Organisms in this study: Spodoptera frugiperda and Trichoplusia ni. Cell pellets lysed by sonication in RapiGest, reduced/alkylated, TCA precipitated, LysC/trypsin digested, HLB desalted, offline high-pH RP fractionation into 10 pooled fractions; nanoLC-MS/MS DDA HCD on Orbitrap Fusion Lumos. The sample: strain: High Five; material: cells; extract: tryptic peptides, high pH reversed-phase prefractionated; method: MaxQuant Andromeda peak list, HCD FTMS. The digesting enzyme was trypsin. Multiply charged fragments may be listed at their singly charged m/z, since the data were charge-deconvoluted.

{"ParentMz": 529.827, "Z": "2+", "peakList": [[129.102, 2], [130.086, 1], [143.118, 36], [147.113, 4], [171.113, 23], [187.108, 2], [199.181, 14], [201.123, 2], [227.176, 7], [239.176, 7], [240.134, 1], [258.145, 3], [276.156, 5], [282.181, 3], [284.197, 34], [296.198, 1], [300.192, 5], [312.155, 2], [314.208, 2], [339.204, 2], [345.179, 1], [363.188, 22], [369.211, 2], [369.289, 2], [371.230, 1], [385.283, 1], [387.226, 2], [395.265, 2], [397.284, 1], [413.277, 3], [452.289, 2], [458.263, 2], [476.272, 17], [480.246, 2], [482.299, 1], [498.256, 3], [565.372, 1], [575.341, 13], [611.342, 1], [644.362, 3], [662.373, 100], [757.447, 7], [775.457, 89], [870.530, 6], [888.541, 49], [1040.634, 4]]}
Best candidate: GLLLSVLSEK (99%)
Mods: none | Formula: C48H87N11O15 | Calculated mass: 1057.6383 Da | Intensity explained: 94% | Protein's organism: Trichoplusia ni | Order not shown by the fragments: G1-L2
Peaks accounted for:
147.113 y1
276.156 y2
363.188 y3
476.272 y4
575.341 y5
662.373 y6
775.457 y7
888.541 y8
171.113 b2
284.197 b3
397.284 b4
129.102 y1-H2O
130.086 y1-NH3
258.145 y2-H2O
345.179 y3-H2O
458.263 y4-H2O
644.362 y6-H2O
757.447 y7-H2O
870.530 y8-H2O
565.372 b6-H2O
143.118 a2
369.289 a4
187.108 SV internal
199.181 LL-CO internal
201.123 LS internal
227.176 LL internal
282.181 LSV-H2O internal
296.198 LLS-H2O internal
300.192 LSV internal
314.208 LLS internal
387.226 SVLS internal
413.277 LLSV internal